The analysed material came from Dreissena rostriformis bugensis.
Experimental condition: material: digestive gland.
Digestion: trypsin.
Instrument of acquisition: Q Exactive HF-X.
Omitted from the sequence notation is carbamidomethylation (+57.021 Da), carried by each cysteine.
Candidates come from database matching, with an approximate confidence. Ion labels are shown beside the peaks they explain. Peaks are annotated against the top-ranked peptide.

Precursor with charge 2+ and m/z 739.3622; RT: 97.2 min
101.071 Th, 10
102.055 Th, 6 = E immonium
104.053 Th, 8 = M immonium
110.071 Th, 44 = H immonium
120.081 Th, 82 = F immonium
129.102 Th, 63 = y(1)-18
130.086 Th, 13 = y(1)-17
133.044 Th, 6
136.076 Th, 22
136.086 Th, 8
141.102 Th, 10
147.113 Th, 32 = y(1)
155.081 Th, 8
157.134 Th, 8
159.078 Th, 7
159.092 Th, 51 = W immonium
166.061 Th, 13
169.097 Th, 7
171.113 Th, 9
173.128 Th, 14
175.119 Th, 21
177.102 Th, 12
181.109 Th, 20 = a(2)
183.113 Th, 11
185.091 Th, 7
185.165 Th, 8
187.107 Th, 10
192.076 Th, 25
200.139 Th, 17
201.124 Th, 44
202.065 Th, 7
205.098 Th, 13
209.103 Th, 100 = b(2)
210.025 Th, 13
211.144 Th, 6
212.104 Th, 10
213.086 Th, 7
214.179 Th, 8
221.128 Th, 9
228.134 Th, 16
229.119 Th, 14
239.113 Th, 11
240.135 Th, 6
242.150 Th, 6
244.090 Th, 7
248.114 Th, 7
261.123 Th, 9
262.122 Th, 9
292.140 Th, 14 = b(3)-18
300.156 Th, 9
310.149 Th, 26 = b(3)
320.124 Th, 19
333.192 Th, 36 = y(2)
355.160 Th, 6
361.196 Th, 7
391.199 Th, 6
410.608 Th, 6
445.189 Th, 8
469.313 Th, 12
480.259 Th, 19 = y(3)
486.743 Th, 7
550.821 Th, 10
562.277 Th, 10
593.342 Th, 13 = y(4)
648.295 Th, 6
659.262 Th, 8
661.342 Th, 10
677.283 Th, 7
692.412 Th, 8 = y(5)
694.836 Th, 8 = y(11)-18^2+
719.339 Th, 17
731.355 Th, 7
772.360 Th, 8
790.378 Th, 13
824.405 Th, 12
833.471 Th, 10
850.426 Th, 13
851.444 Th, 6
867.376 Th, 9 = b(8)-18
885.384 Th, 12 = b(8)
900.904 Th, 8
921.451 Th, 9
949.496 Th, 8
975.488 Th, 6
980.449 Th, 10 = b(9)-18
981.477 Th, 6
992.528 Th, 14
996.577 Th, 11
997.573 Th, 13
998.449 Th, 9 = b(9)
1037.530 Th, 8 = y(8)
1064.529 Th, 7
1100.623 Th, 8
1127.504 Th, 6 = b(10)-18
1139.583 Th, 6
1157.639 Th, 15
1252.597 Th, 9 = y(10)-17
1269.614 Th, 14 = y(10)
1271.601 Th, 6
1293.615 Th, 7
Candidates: {"AHTMTEDVLFWK": 0.99}
Monoisotopic mass: 1476.7071 Da
Precursor mass error: +1.8 ppm
Backbone bonds with an ion: 8 of 11